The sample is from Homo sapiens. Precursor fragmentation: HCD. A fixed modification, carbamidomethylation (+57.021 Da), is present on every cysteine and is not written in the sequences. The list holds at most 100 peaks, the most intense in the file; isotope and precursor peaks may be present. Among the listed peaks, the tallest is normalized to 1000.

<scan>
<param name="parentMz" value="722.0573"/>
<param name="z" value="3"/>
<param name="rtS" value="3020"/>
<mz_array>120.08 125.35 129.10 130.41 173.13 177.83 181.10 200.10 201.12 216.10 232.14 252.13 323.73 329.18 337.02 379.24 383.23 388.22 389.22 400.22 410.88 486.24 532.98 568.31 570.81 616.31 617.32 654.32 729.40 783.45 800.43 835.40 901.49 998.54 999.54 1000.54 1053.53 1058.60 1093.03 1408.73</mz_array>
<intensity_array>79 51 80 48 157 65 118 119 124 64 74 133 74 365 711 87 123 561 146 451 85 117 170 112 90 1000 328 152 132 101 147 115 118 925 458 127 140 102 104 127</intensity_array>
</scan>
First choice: SLQAPAPLM(ox)AGLPTALPMPSGK, probability 0.99
PTMs: oxidation on M9 | Monoisotopic mass: 2163.1432 Da | Error: +3.2 ppm | Backbone bonds with an ion: 11 of 21 | Protein: Terminal nucleotidyltransferase 4A (TENT4A, Q5XG87) | Location: 636-657 | Neutral mass: 2163.150 Da
Assigned peaks: [(388.22, "y4"), (616.31, "y6 +PM"), (729.40, "y7 +L"), (800.43, "y8 +A"), (901.49, "y9 +T"), (998.54, "y10 +P"), (201.12, "b2 +SL"), (329.18, "b3 +Q"), (400.22, "b4 +A"), (568.31, "b6 +PA"), (1053.53, "b11"), (129.10, "y1-H2O"), (173.13, "a2"), (200.10, "internal QA"), (379.24, "internal PAPL"), (383.23, "internal LPTA"), (486.24, "internal PLM(ox)AG"), (389.22, "y4 M+1"), (617.32, "y6 M+1"), (999.54, "y10 M+1"), (1000.54, "y10 M+2")]